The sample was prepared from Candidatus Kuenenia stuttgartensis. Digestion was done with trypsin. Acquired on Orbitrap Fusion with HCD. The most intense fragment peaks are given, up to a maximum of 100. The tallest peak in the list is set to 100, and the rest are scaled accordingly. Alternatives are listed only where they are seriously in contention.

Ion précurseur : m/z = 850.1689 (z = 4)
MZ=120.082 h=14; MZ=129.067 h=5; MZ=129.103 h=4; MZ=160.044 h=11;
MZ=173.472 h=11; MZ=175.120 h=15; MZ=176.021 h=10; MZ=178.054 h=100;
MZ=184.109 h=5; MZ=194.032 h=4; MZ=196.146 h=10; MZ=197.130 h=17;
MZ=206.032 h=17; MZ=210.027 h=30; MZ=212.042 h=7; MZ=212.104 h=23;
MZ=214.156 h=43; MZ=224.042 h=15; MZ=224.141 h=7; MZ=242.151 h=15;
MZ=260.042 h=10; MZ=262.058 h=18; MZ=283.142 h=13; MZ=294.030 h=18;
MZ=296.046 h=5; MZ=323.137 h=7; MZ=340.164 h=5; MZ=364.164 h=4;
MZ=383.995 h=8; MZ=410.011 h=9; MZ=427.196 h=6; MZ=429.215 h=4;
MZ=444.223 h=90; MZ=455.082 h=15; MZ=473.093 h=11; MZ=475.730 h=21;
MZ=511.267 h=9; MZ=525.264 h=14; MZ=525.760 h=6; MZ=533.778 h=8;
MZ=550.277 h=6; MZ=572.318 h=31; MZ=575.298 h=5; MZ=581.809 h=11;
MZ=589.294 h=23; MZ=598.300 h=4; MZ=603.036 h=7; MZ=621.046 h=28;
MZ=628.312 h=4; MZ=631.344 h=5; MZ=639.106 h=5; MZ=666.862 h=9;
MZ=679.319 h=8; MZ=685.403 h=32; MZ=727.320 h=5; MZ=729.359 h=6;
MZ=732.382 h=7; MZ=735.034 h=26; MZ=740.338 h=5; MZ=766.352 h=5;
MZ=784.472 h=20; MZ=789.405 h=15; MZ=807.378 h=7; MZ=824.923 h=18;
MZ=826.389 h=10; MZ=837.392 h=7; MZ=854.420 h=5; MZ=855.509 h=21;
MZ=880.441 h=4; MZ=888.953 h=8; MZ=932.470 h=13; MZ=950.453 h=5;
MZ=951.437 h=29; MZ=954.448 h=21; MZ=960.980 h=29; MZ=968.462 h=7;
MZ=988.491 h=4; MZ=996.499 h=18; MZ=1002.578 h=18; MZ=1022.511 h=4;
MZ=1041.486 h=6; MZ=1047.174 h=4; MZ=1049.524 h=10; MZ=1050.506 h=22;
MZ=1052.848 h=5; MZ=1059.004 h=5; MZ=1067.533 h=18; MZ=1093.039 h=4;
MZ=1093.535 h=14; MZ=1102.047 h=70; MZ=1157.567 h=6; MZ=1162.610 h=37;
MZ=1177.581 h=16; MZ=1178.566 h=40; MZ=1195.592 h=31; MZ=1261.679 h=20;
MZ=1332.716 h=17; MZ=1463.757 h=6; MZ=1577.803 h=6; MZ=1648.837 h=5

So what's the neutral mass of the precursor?
From (m/z − 1.00728) × 4 we get 3396.646 Da.

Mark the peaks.
y1 175.120; y4 444.223; y5 572.318; y6 685.403; y7 784.472; y8 855.509; y9 1002.578; y10 1162.610; y10(2+) 581.809; y11 1261.679; y11(2+) 631.344; y12 1332.716; y12(2+) 666.862; y13 1463.757; y13(2+) 732.382; y14 1577.803; y14(2+) 789.405; y15 1648.837; y15(2+) 824.923; y16(2+) 888.953; y17(2+) 932.470; y18(2+) 960.980; y19(2+) 996.499; y21(2+) 1102.047; y21(3+) 735.034; y30(3+) 1052.848; b2 242.151; b8 854.420; b9 968.462; b10 1067.533; b11 1195.592; b11(2+) 598.300; y4-NH3 427.196; y16-NH3(2+) 880.441; y21-H2O(2+) 1093.039; y21-NH3(2+) 1093.535; y22-NH3(2+) 1157.567; b2-H2O 224.141; b4-NH3 429.215; b6-H2O 628.312; b7-NH3 766.352; b8-NH3 837.392; b9-H2O 950.453; b9-NH3 951.437; b9-H2O(2+) 475.730; b10-H2O 1049.524; b10-NH3 1050.506; b10-H2O(2+) 525.264; b10-NH3(2+) 525.760; b11-H2O 1177.581; b11-NH3 1178.566; b11-H2O(2+) 589.294; a2 214.156; int(GA) 129.067; int(PN-CO) 184.109; int(PN) 212.104; int(PNA) 283.142; int(QPN) 340.164; imm. F 120.082

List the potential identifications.
QIFGAEHANVQPNAGSQANMAVC[Carbamidomethyl]FAVLKPGDR
Assignment confidence: firm
Next best: none in contention

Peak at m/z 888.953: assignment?
You are looking at y16(2+) at m/z 888.953, which corresponds to the last 16 residues (QANMAVCFAVLKPGDR), charge 2+.